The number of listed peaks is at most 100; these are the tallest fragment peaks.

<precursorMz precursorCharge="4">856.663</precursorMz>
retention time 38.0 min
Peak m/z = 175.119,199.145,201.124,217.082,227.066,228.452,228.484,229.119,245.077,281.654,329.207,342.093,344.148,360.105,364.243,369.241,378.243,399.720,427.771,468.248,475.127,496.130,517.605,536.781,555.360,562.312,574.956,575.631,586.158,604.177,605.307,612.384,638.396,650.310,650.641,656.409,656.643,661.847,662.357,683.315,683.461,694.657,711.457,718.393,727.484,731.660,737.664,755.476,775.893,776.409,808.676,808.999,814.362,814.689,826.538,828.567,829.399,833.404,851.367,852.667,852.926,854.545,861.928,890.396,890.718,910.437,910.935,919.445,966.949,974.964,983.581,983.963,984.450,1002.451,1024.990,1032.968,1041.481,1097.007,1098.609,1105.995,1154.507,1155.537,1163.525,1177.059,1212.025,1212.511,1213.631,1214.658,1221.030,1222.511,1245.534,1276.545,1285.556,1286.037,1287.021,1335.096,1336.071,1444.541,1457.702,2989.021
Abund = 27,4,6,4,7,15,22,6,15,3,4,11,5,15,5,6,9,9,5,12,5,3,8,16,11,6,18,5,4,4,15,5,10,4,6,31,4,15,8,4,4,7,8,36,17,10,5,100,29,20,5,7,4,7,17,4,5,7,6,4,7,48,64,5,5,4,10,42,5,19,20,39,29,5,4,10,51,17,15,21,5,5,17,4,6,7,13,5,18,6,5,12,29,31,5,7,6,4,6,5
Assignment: LVRSVTVVEDDEDEDGDDLLHHHHVSGSRR
Conf.: 0.99
Elemental formula: C141H223N47O53 | From protein: Isoform C of Prelamin-A/C (LMNA, P02545-2) | Species: Homo sapiens | Precursor neutral mass: 3422.623 Da | Order not fixed by the main ion series: L1-V5, H24-V25, S26-R29
Ion assignments: y1 (175.12); int(VV) (199.15); int(VT) (201.12); int(ED-CO) (217.08); int(ED-H2O) (227.07); int(VE) (229.12); int(ED) (245.08); y5++ (281.65); int(EDD-H2O) (342.09); int(VED) (344.15); int(EDD) (360.11); b7-H2O++ (369.24); b7++ (378.24); y7++ (399.72); b8++ (427.77); y8++ (468.25); int(DDED) (475.13); y13+++ (517.61); y9++ (536.78); b5 (555.36); y5 (562.31); y15+++ (574.96); y10++ (605.31); b6-H2O (638.40); b6 (656.41); y11++ (661.85); y18+++ (694.66); y12++ (718.39); a7 (727.48); y19+++ (737.66); b7 (755.48); y13++ (775.89); y21+++ (814.36); y21+++ isotope (814.69); y14++ (833.40); y15-H2O++ (852.93); b8 (854.55); y15++ (861.93); y23+++ (890.40); y16-H2O++ (910.44); y16-NH3++ (910.94); y16++ (919.45); y17-H2O++ (974.96); b9 (983.58); y17++ (983.96); y18-NH3++ (1032.97); y18++ (1041.48); y19-H2O++ (1097.01); b10 (1098.61); y19++ (1106.00); y20-H2O++ (1154.51); y20++ (1163.53); y21-H2O++ (1212.03); y21-NH3++ (1212.51); b11 (1213.63); y21++ (1221.03); y22-H2O++ (1276.55); y22++ (1285.56); y23++ (1335.10); b13 (1457.70)

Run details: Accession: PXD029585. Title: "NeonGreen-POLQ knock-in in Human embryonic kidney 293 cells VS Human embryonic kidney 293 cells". Organism(s): Homo sapiens. Conditions of this sample: strain: HEK-293T; material: nuclear extract; extract: mNeonGreen-Trap immunoprecipitation. Digestion protease: trypsin. These are HCD spectra acquired on Orbitrap Exploris 480.